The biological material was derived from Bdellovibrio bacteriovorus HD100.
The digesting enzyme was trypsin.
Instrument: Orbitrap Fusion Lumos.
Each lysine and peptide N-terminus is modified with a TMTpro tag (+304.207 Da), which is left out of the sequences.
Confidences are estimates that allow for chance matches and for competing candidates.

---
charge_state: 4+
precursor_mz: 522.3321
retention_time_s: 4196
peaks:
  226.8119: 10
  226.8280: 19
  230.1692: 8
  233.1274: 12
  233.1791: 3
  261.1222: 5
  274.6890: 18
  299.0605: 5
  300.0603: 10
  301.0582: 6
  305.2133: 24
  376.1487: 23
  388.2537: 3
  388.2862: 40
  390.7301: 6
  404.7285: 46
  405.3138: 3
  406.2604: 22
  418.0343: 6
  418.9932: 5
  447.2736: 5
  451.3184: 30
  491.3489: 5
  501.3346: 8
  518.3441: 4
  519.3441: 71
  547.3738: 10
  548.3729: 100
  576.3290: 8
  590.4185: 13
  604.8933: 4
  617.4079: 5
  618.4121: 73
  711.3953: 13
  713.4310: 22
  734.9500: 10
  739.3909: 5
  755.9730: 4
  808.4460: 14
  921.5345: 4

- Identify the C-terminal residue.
  Lysine, written K.

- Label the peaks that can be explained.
  451.3184  y1 +K
548.3729  y2 +P
274.6890  y2^2+
604.8933  y5^2+ +DKI
734.9500  y7^2+ +PY
406.2604  b1 +T
519.3441  b2 +L
618.4121  b3 +V
713.4310  b7^2+
501.3346  b2-H2O
491.3489  a2
590.4185  a3
233.1274  int. PY-CO
261.1222  int. PY
376.1487  int. PYD
711.3953  int. YDK
808.4460  int. PYDK
921.5345  int. PYDKI
305.2133  tag ion

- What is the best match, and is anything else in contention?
  TLVPYDKIPK (99%)

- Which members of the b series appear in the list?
  b1, b2, b3 and b7.

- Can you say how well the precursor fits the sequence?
  The m/z calculates to 522.3328, so the error is -1.3 ppm.

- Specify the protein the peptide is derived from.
  Penicillin-binding protein 1A (mrcA, Q6MRC8), residues 72 to 81.

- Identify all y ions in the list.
  y1, y2, y5 and y7.